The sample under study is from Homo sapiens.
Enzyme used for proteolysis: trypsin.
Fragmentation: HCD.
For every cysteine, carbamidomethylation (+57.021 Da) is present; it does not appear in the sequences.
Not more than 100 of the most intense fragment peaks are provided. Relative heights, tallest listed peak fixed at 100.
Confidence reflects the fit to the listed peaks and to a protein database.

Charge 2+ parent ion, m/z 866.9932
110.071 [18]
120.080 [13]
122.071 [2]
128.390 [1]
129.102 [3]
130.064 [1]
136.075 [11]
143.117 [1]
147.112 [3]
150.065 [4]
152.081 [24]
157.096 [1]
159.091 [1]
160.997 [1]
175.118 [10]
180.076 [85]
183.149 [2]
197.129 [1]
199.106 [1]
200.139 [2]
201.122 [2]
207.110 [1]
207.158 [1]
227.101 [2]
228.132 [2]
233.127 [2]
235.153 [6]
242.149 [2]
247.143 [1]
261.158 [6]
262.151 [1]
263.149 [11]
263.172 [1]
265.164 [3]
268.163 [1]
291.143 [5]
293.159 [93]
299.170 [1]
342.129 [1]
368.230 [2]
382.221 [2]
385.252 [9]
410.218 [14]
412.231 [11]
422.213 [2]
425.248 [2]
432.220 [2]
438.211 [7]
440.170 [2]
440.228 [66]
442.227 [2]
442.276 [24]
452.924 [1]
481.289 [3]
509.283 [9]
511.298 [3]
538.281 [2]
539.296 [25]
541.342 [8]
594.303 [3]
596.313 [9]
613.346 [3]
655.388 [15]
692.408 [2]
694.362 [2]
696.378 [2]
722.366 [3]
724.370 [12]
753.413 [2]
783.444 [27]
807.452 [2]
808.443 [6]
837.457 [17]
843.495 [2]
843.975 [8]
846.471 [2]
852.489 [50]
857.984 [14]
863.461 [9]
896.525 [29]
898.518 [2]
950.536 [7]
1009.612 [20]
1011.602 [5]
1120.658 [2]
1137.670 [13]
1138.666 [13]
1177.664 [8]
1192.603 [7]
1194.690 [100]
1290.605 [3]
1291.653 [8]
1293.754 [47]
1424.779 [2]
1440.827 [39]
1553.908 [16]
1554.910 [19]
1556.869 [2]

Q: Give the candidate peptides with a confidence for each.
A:
1. [Acetyl]-HLFVGQLIQNVGPIR - very strong

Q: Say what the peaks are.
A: 175.118 y1, 385.252 y3, 442.276 y4, 541.342 y5, 655.388 y6, 783.444 y7, 896.525 y8, 1009.612 y9, 1137.670 y10, 1194.690 y11, 1293.754 y12, 1440.827 y13, 1553.908 y14, 180.076 b1, 293.159 b2, 440.228 b3, 539.296 b4, 596.313 b5, 724.370 b6, 837.457 b7, 950.536 b8, 368.230 y3-NH3, 425.248 y4-NH3, 1177.664 y11-NH3, 422.213 b3-H2O, 152.081 a1, 265.164 a2, 412.231 a3, 511.298 a4, 696.378 a6, 857.984 prec-H2O++, 129.102 int VG-CO, 157.096 int VG, 242.149 int QL, 247.143 int FV, 261.158 int LF, 268.163 int GPI, 299.170 int GQL, 432.220 int FVGQ, 110.071 imm. H, 120.080 imm. F, 1138.666 y10 iso1, 1554.910 y14 iso1

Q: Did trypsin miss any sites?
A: Zero.

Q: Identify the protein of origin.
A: N-acetyllactosaminide beta-1,3-N-acetylglucosaminyltransferase 3 (B3GNT3, Q9Y2A9), residues 232 to 246.

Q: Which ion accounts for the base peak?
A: m/z 1194.690 represents y11, namely the last 11 residues (GQLIQNVGPIR), charge 1+.